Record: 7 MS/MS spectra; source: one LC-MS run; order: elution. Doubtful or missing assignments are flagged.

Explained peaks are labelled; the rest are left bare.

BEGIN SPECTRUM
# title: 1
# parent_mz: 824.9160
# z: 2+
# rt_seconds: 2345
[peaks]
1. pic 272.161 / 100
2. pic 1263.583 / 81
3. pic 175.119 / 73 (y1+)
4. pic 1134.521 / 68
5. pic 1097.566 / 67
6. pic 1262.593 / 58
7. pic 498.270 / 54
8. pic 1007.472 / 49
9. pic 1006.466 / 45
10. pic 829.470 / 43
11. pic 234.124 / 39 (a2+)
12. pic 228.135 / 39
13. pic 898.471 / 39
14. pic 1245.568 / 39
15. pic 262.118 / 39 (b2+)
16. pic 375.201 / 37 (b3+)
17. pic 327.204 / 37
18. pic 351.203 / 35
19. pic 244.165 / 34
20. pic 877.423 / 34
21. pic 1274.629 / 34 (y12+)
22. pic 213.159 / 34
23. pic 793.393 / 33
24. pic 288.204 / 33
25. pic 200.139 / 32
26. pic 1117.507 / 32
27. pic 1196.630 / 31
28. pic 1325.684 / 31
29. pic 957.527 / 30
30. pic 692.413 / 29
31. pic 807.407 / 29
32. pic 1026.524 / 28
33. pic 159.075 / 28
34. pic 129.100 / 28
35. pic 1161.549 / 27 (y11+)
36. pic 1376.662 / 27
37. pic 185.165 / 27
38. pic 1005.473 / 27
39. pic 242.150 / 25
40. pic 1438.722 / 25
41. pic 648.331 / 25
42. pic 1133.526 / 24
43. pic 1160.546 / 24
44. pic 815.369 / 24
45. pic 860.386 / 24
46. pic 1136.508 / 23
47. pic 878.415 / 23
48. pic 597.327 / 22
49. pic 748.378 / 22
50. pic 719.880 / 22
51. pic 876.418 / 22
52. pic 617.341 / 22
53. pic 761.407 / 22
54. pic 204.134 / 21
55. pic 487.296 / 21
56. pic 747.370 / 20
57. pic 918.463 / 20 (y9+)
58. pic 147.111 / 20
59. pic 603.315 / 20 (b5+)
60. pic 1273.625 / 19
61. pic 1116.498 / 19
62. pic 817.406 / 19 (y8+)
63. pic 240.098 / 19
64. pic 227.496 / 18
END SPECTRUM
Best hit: NFILDQTN(deam)VSAAAQR (high)
PTMs: deamidation on N8; Precursor error: -2.5 ppm; Cleavages seen: 7 of 14; Residues the ladder does not order: N1-F2, N8-Q14

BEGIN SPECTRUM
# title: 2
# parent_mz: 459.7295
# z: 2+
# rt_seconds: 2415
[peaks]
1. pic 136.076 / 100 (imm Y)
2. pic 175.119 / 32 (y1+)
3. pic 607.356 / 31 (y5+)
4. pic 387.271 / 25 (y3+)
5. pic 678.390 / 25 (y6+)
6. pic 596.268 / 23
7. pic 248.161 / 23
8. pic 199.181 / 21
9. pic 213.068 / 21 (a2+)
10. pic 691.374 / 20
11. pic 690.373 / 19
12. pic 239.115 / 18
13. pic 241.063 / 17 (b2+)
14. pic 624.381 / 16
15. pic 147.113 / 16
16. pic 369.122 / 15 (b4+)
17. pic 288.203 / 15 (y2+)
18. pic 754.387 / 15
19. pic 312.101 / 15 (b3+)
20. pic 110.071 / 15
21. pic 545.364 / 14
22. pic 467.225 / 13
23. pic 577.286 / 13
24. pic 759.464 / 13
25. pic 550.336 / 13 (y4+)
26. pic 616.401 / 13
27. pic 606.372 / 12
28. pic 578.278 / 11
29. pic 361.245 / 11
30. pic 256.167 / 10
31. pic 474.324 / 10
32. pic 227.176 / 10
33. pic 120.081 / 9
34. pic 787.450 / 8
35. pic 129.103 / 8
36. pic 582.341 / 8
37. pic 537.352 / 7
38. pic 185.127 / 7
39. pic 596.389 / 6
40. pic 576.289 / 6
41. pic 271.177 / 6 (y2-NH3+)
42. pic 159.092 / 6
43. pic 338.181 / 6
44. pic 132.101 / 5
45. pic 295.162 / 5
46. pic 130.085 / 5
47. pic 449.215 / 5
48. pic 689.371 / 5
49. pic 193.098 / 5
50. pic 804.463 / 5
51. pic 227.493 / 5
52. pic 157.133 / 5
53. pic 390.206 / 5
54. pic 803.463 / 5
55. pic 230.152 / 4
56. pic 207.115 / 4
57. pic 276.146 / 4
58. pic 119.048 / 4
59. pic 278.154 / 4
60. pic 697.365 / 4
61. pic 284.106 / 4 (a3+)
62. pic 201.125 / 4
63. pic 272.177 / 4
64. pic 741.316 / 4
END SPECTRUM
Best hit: C(pyrocam)PAGYVLR (moderate)

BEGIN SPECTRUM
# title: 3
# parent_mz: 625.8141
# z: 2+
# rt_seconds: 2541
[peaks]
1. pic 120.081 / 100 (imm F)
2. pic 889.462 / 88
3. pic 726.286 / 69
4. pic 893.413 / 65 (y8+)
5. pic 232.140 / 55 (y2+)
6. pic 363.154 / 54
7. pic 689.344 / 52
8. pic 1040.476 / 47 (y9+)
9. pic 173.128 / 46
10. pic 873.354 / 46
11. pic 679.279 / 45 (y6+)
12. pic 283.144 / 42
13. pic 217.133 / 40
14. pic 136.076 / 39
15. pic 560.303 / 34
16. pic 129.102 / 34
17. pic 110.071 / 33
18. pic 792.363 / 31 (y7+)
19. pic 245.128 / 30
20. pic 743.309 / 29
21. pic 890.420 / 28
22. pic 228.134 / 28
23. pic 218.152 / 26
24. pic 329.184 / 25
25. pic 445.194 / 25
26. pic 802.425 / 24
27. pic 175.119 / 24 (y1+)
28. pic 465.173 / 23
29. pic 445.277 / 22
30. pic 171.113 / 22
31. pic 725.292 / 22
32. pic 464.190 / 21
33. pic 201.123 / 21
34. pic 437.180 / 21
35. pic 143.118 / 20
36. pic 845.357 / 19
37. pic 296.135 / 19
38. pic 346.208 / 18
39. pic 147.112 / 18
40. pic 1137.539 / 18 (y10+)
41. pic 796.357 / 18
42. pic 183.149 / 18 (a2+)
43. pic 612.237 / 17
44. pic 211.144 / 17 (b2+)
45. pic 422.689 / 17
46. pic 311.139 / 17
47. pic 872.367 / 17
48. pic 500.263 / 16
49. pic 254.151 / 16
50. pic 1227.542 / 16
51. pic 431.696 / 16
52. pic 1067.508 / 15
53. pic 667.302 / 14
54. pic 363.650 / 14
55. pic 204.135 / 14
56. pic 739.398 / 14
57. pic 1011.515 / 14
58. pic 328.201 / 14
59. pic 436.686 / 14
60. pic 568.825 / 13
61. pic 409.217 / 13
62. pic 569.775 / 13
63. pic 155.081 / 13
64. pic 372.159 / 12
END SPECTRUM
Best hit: IPFTLSMNN(deam)GR (very high)
PTMs: deamidation on N9; Precursor error: +0.9 ppm; Cleavages seen: 7 of 10; Residues the ladder does not order: S6-N9

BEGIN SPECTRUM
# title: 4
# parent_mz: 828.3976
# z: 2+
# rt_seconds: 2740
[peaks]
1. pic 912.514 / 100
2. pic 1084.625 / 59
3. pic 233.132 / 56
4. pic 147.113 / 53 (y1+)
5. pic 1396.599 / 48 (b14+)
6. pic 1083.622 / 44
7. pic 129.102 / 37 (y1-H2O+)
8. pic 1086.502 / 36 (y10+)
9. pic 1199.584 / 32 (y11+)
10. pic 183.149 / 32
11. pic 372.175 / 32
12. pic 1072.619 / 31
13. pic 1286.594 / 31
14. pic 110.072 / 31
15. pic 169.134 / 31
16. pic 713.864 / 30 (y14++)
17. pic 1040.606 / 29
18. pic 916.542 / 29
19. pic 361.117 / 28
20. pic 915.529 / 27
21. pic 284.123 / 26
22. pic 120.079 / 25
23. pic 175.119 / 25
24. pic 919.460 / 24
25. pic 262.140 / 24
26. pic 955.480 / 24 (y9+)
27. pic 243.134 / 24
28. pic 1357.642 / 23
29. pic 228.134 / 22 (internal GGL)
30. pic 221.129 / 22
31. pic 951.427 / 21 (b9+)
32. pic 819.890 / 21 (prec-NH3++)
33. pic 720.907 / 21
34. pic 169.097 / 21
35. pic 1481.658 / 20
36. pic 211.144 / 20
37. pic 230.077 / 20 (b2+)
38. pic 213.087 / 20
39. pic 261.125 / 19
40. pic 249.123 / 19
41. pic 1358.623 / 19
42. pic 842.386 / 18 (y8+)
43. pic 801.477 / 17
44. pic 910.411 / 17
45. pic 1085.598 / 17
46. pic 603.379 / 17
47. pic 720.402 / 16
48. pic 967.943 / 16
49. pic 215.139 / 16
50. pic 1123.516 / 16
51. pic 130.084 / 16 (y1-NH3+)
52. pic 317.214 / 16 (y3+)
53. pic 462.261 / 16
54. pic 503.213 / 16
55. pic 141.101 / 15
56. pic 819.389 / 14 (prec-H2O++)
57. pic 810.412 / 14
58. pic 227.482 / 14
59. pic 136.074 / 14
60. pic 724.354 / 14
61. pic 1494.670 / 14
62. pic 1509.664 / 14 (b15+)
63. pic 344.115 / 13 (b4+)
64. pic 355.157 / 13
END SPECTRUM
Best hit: NDGGLLMIDSETAGIK plus a sodium ion in place of a proton (+21.982 Da), site not determined (high)

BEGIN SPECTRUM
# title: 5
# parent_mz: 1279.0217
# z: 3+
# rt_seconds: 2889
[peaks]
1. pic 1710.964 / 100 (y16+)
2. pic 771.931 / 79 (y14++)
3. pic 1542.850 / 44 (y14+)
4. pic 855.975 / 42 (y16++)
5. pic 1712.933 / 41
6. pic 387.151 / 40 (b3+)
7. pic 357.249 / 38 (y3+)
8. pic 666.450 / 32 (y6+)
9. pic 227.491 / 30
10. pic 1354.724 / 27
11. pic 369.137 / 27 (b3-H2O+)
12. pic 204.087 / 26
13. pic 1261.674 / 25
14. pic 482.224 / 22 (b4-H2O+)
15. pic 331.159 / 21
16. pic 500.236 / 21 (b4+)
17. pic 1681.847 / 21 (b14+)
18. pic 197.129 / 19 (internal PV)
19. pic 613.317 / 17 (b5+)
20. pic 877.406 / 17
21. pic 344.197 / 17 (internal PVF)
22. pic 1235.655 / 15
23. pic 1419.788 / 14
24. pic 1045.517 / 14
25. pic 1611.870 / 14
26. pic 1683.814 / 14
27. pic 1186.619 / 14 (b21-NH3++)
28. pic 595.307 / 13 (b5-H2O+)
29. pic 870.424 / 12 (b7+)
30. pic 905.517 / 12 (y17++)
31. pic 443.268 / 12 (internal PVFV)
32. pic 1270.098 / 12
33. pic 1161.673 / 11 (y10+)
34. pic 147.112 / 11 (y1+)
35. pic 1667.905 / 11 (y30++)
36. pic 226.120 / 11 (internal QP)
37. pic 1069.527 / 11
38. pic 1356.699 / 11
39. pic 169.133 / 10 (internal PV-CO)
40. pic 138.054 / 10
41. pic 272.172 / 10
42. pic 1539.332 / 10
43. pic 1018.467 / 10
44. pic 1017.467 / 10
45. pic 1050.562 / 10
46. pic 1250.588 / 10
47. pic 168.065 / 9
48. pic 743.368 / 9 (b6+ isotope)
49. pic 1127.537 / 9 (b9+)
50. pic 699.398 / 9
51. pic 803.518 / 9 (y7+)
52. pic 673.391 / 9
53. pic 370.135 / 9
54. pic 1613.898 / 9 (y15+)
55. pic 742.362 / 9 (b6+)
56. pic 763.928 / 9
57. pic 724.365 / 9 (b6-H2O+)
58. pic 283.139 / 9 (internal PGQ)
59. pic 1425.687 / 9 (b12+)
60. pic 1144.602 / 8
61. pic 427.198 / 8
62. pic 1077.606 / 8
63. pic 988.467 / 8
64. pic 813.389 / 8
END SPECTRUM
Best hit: EEQLLEQQEGQLKQPVFVPAPGQVQETHPVLPLK isolated at M+1 (very high)
PTMs: none; Cleavages seen: 17 of 33; Residues the ladder does not order: E1-Q3, Q8-E9, G10-L12, K13-Q14, P15-F17, P21-V24, Q25-T27, P29-L31, P32-L33

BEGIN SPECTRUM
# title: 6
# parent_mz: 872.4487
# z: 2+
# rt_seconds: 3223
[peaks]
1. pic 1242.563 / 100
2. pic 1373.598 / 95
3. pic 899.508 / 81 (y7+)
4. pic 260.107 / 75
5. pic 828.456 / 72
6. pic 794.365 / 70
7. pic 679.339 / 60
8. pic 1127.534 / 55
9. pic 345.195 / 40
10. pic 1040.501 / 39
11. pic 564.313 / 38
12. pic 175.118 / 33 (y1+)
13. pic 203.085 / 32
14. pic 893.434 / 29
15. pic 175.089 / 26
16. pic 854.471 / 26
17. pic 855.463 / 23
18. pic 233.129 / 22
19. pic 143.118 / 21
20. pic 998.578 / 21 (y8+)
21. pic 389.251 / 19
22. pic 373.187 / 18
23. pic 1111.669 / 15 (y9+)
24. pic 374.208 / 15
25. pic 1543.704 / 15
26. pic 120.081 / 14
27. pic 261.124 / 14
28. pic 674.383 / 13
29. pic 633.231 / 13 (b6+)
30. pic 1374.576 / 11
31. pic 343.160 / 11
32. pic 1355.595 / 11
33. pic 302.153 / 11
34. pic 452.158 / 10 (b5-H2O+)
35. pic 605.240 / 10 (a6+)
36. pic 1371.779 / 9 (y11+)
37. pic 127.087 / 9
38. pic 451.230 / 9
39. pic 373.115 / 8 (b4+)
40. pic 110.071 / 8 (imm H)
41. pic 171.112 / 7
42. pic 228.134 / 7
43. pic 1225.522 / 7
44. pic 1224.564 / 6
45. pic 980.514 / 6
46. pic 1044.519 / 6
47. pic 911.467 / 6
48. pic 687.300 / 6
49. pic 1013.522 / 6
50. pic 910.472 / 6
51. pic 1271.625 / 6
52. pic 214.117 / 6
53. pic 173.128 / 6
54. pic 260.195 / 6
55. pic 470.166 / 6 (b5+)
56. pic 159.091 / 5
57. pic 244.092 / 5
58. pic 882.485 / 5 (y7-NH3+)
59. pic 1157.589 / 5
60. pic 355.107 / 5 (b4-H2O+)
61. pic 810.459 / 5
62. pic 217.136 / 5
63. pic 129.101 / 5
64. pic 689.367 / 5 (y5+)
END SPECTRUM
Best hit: C(pyrocam)AASPYLVPLTLHYR (moderate)

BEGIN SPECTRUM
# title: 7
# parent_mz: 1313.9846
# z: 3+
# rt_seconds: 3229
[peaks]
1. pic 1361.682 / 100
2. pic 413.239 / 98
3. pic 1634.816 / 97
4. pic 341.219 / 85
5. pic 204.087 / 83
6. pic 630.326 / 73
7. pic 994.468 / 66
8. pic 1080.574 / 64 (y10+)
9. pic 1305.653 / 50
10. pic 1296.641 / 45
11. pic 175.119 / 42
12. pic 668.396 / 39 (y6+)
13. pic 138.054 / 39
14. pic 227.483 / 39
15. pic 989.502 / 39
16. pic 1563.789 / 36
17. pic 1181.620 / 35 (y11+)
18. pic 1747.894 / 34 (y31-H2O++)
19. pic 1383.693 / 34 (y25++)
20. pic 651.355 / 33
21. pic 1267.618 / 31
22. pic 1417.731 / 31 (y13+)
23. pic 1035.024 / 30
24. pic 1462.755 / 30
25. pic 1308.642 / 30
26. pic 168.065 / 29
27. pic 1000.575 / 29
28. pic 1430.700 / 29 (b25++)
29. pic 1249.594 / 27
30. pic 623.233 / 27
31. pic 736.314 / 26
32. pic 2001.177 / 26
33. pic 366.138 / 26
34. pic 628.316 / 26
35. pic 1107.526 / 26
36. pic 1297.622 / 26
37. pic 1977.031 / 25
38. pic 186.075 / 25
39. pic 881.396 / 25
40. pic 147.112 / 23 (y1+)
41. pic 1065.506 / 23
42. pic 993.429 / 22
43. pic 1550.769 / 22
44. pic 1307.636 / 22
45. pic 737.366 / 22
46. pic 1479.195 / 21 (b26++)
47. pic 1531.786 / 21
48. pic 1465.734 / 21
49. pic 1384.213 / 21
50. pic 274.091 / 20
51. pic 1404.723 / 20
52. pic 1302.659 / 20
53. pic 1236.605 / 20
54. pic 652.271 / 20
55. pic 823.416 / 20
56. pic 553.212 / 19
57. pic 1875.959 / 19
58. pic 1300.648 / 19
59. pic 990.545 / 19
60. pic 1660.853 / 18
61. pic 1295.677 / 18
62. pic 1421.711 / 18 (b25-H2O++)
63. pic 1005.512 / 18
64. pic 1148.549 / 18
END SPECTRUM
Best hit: QEAVFENLDKPGETQ(deam)VISYEMLHVTPPMSPPDVLK (very low) or QEAVFEN(deam)LDKPGETQVISYEMLHVTPPMSPPDVLK (very low) or QEAVFENLDKPGETQVISYEMLHVTPPMSPPDVLK isolated at M+1 (very low)

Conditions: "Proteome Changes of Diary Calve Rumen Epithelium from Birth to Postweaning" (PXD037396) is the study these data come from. The sample comes from Bos taurus. Experimental condition: strain: Holstein; material: rumen epithelium. Cleavage enzyme: trypsin. Instrument: Q Exactive HF (fragmentation by HCD).